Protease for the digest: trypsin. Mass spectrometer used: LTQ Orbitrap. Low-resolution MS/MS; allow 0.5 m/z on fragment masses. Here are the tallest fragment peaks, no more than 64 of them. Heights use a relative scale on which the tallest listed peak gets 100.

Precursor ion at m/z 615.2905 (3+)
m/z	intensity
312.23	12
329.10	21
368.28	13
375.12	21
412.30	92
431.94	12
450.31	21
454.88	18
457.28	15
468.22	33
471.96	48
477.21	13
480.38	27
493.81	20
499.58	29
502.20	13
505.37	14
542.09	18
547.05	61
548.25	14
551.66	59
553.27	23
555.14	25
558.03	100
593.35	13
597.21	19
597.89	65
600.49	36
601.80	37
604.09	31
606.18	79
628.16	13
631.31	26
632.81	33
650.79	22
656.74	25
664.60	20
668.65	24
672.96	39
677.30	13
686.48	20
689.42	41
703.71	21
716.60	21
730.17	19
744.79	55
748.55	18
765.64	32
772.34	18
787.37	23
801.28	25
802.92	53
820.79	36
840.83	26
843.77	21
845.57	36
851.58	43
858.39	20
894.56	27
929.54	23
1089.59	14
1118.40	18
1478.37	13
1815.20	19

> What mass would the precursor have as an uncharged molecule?
Subtract 1.00728 from the m/z and multiply the result by 3: 1842.850 Da.

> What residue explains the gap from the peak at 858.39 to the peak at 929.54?
Gap 71.15: alanine (A), residue mass 71.04.

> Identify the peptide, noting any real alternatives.
AADGSAATAAAAS[Phospho]PAPAPAPK
Confidence: 0.90

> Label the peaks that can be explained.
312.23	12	unassigned
329.10	21	unassigned
368.28	13	unassigned
375.12	21	unassigned
412.30	92	y4
431.94	12	unassigned
450.31	21	unassigned
454.88	18	unassigned
457.28	15	unassigned
468.22	33	unassigned
471.96	48	unassigned
477.21	13	unassigned
480.38	27	y11-H3PO4++
493.81	20	y10++
499.58	29	unassigned
502.20	13	unassigned
505.37	14	unassigned
542.09	18	unassigned
547.05	61	unassigned
548.25	14	unassigned
551.66	59	unassigned
553.27	23	unassigned
555.14	25	unassigned
558.03	100	unassigned
593.35	13	unassigned
597.21	19	b14++
597.89	65	unassigned
600.49	36	y13++
601.80	37	y14-H3PO4++
604.09	31	unassigned
606.18	79	unassigned
628.16	13	unassigned
631.31	26	unassigned
632.81	33	b15++
650.79	22	y14++
656.74	25	unassigned
664.60	20	unassigned
668.65	24	unassigned
672.96	39	unassigned
677.30	13	y15-H2O++
686.48	20	y15++
689.42	41	unassigned
703.71	21	unassigned
716.60	21	unassigned
730.17	19	unassigned
744.79	55	unassigned
748.55	18	y8
765.64	32	y17++ or b18++
772.34	18	unassigned
787.37	23	b10
801.28	25	b19++
802.92	53	unassigned
820.79	36	unassigned
840.83	26	unassigned
843.77	21	unassigned
845.57	36	unassigned
851.58	43	y19++
858.39	20	b11
894.56	27	unassigned
929.54	23	b12
1089.59	14	unassigned
1118.40	18	unassigned
1478.37	13	unassigned
1815.20	19	unassigned

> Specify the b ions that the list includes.
b10, b11, b12, b14, b15 and b19.